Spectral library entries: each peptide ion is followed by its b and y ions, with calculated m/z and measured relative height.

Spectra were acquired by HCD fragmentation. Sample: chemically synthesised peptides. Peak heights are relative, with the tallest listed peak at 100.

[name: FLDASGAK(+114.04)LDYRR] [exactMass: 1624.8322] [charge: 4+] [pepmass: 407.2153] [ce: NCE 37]
|Peak m/z|RelativeIntensity (%)|annotation|
|:---|:---|:---|
|175.119|87|y1|
|247.645|100|y3^2|
|261.160|12|b2|
|361.701|13|y5^2|
|376.187|11|b3|
|482.770|13|y6^2|
|494.283|35|y3|
|518.288|29|y7^2|
|546.799|34|y8^2|
|590.315|65|y9^2|
|609.310|8|y4|
|625.834|32|y10^2|
|683.347|18|y11^2|
|722.394|8|y5|
$$$$

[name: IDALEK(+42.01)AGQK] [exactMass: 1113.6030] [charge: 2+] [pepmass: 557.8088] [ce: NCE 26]
|Peak m/z|RelativeIntensity (%)|annotation|
|:---|:---|:---|
|147.113|8|y1|
|229.118|70|b2|
|275.171|3|y2|
|300.155|61|b3|
|332.193|15|y3|
|351.693|2|y6^2|
|403.230|19|y4|
|408.235|7|y7^2|
|413.239|8|b4|
|443.753|17|y8^2|
|501.267|3|y9^2|
|542.282|4|b5|
|573.336|37|y5|
|702.378|100|y6|
|712.388|3|b6|
|783.425|2|b7|
|815.462|49|y7|
|886.499|84|y8|
|1001.526|73|y9|
$$$$

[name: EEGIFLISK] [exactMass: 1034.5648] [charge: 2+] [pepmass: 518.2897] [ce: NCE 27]
|Peak m/z|RelativeIntensity (%)|annotation|
|:---|:---|:---|
|147.113|4|y1|
|234.145|29|y2|
|259.092|9|b2|
|304.194|2|y5^2|
|316.114|3|b3|
|347.229|20|y3|
|360.736|2|y6^2|
|429.198|1|b4|
|460.313|25|y4|
|607.381|100|y5|
|720.465|4|y6|
|777.487|39|y7|
|906.529|2|y8|
$$$$

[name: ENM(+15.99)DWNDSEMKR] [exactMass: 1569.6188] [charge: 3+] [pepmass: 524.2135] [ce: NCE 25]
|Peak m/z|RelativeIntensity (%)|annotation|
|:---|:---|:---|
|175.119|7|y1|
|217.631|5|y3^2|
|244.093|6|b2|
|303.214|3|y2|
|325.668|25|y5^2|
|383.182|15|y6^2|
|391.128|3|b3|
|434.254|8|y3|
|440.203|72|y7^2|
|533.243|67|y8^2|
|563.297|8|y4|
|590.756|100|y9^2|
|650.329|13|y5|
|664.274|50|y10^2|
|721.295|7|y11^2|
|765.356|6|y6|
|879.399|7|y7|
|1065.478|1|y8|
$$$$

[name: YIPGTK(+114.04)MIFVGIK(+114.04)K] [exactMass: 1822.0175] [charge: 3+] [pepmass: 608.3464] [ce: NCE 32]
|Peak m/z|RelativeIntensity (%)|annotation|
|:---|:---|:---|
|147.113|7|y1|
|277.155|17|b2|
|329.716|2|y5^2|
|389.251|37|y2|
|431.229|7|b4|
|502.335|12|y3|
|559.356|66|y4|
|646.381|2|y9^2|
|658.425|27|y5|
|696.905|6|y10^2|
|725.416|5|y11^2|
|773.942|100|y12^2|
|805.493|28|y6|
|918.577|10|y7|
|1049.618|11|y8|
|1291.755|1|y9|
$$$$

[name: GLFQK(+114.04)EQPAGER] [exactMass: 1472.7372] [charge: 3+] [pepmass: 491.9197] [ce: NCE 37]
|Peak m/z|RelativeIntensity (%)|annotation|
|:---|:---|:---|
|171.113|10|b2|
|175.119|29|y1|
|181.095|2|y3^2|
|265.140|12|y5^2|
|304.162|2|y2|
|318.181|4|b3|
|361.183|20|y3|
|432.220|30|y4|
|446.240|3|b4|
|514.760|1|y8^2|
|529.273|100|y5|
|657.331|8|y6|
|688.378|2|b5|
|786.374|12|y7|
|817.420|3|b6|
|1028.512|6|y8|
$$$$

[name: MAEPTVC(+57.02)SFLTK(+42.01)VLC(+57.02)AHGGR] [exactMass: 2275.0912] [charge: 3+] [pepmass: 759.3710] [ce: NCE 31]
|Peak m/z|RelativeIntensity (%)|annotation|
|:---|:---|:---|
|175.119|10|y1|
|203.085|70|b2|
|232.140|6|y2|
|289.162|22|y3|
|332.127|33|b3|
|426.221|32|y4|
|497.258|20|y5|
|570.801|23|y10^2|
|657.289|66|y6|
|744.393|23|y13^2|
|770.373|100|y7|
|824.408|47|y14^2|
|869.441|54|y8|
|873.943|23|y15^2|
|924.466|24|y16^2|
|972.993|64|y17^2|
|1039.547|22|y9|
|1140.594|46|y10|
|1253.678|32|y11|
|1487.779|9|y13|
$$$$

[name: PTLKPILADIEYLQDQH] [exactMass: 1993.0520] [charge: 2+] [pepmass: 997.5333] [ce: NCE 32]
|Peak m/z|RelativeIntensity (%)|annotation|
|:---|:---|:---|
|156.077|100|y1|
|199.108|79|b2|
|284.135|27|y2|
|312.192|66|b3|
|399.162|29|y3|
|440.287|70|b4|
|527.221|30|y4|
|537.340|12|b5|
|640.305|33|y5|
|650.424|11|b6|
|763.508|13|b7|
|803.368|33|y6|
|834.545|12|b8|
|932.411|19|y7|
|1045.495|31|y8|
|1160.522|14|y9|
|1231.559|14|y10|
|1344.643|13|y11|
|1354.762|12|b12|
|1554.780|33|y13|
$$$$

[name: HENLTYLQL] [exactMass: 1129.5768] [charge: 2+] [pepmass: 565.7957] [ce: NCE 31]
|Peak m/z|RelativeIntensity (%)|annotation|
|:---|:---|:---|
|132.102|28|y1|
|260.160|16|y2|
|267.109|5|b2|
|379.677|7|b6^2|
|494.236|8|b4|
|595.283|92|b5|
|758.347|100|b6|
|871.431|30|b7|
|999.489|9|b8|
$$$$

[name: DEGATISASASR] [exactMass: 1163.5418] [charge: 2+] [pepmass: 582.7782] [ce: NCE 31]
|Peak m/z|RelativeIntensity (%)|annotation|
|:---|:---|:---|
|175.119|13|y1|
|245.077|33|b2|
|262.151|3|y2|
|302.098|52|b3|
|333.188|5|y3|
|373.135|14|b4|
|420.220|18|y4|
|474.183|9|b5|
|491.257|29|y5|
|578.289|100|y6|
|691.373|42|y7|
|792.421|74|y8|
|863.458|10|y9|
|920.480|41|y10|
$$$$

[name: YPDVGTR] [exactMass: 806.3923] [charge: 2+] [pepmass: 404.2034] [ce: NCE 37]
|Peak m/z|RelativeIntensity (%)|annotation|
|:---|:---|:---|
|175.119|17|y1|
|261.123|2|b2|
|276.167|3|y2|
|322.672|15|y6^2|
|333.188|27|y3|
|376.150|2|b3|
|432.257|100|y4|
|547.283|88|y5|
|644.336|30|y6|
$$$$

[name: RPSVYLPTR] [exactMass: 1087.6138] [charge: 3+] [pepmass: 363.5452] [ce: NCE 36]
|Peak m/z|RelativeIntensity (%)|annotation|
|:---|:---|:---|
|175.119|52|y1|
|187.113|11|y3^2|
|254.161|9|b2|
|276.167|22|y2|
|341.193|19|b3|
|373.219|100|y3|
|440.262|48|b4|
|486.303|12|y4|
|603.325|32|b5|
|649.367|4|y5|
$$$$

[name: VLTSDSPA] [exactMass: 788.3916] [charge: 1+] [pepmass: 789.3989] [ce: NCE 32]
|Peak m/z|RelativeIntensity (%)|annotation|
|:---|:---|:---|
|187.108|100|y2|
|213.160|41|b2|
|274.140|26|y3|
|314.207|16|b3|
|389.167|5|y4|
|476.199|4|y5|
|516.266|14|b5|
|577.246|7|y6|
|603.298|16|b6|
$$$$

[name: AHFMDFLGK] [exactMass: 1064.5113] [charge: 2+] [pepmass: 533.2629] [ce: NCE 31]
|Peak m/z|RelativeIntensity (%)|annotation|
|:---|:---|:---|
|147.113|10|y1|
|204.134|35|y2|
|209.103|100|b2|
|317.218|13|y3|
|356.172|21|b3|
|464.287|13|y4|
|487.212|2|b4|
|497.744|41|y8^2|
|579.314|6|y5|
|602.239|8|b5|
|710.354|15|y6|
|749.308|9|b6|
|857.423|47|y7|
|862.392|4|b7|
|919.413|1|b8|
$$$$